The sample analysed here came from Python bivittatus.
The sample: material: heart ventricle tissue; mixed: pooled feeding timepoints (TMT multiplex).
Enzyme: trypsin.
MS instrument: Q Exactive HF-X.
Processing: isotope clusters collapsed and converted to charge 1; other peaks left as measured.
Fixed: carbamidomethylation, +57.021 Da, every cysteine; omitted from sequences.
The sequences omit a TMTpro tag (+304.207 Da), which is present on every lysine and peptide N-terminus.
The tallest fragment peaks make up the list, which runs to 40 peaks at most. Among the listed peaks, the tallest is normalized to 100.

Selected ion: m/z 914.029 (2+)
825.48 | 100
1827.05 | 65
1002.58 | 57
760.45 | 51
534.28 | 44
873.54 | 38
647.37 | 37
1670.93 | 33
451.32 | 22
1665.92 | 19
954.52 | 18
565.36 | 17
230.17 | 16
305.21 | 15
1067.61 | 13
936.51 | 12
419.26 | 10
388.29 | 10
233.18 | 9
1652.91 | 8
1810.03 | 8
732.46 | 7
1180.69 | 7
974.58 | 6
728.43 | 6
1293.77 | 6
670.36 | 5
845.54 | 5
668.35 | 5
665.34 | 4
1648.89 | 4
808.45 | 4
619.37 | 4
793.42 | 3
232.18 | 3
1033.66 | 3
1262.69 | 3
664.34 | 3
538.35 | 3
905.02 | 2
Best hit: NDLLLEPYNK (very high)
Modifications: only the fixed ones; Molecular formula: C71[13C]14H137N15[15N]4O24; Monoisotopic mass: 1826.0435 Da; Explained intensity: 80%; Bond coverage: 9 of 9; Protein: Myosin-9 (MYH9, A0A9F2QYK1); Taxon: Python bivittatus
Marked peaks: 305.21: intact tag, 419.26: b1, 451.32: y1, 534.28: b2, 565.36: y2, 619.37: a3, 647.37: b3, 728.43: y3, 732.46: a4, 760.45: b4, 808.45: y4-17, 825.48: y4, 845.54: a5, 873.54: b5, 905.02: parent-18^2+, 936.51: y5-18, 954.52: y5, 974.58: a6, 1002.58: b6, 1067.61: y6, 1180.69: y7, 1262.69: b8, 1293.77: y8, 1827.05: parent